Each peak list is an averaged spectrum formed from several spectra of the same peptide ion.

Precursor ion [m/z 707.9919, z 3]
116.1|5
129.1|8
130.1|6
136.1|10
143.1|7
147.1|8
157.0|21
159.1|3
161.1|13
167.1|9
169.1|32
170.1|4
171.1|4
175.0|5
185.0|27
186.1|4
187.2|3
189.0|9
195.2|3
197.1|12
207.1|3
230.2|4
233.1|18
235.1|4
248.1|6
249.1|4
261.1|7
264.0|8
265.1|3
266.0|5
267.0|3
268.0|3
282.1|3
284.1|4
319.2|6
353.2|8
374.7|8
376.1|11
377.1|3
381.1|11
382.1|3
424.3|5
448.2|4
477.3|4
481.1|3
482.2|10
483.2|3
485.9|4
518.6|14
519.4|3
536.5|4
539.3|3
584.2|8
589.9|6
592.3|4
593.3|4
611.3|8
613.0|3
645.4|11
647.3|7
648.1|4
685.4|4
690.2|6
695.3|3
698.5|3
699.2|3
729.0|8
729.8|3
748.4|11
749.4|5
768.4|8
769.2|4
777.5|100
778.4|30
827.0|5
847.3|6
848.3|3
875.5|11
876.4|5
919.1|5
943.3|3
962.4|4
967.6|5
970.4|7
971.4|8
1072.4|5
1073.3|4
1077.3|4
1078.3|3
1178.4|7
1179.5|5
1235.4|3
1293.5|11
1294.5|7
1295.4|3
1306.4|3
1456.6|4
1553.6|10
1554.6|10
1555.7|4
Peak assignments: y1 +K 147.1; y2 +T 248.1; y3 +A 319.2; y4 +Y 482.2; y5 +E 611.3; y6 +H 748.4; y6²⁺ 374.7; y7 +V 847.3; y8 +D 962.4; y9²⁺ +D 539.3; y10 +T 1178.4; y10²⁺ 589.9; y11 +D 1293.5; y11²⁺ 647.3; y12 +Y 1456.6; y12²⁺ 729.0; y13 +P 1553.6; y13²⁺ 777.5; y13³⁺ 518.6; y14²⁺ +V 827.0; y15²⁺ +P 875.5; y16²⁺ +S 919.1; y17²⁺ +P 967.6; y17³⁺ 645.4; b2 +TS 189.0; y1-H2O 129.1; y2-H2O 230.2; b2-H2O 171.1; a2 161.1; immonium Y 136.1; y4 13C 483.2; y6 13C 749.4; y7 13C 848.3; y10 13C 1179.5; y11 13C 1294.5; y13 13C 1554.6
Best candidate: TSPSPVPYDTDDVHEYATK - almost certain, 99%
Chemical formula: C93H136N22O35; Explained intensity: 47%; Cleavages seen: 17 of 18; Residues the ladder does not order: T1-S2

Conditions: The sample was prepared from Zea mays. These are HCD spectra. Fragment m/z values are accurate only to about 0.5.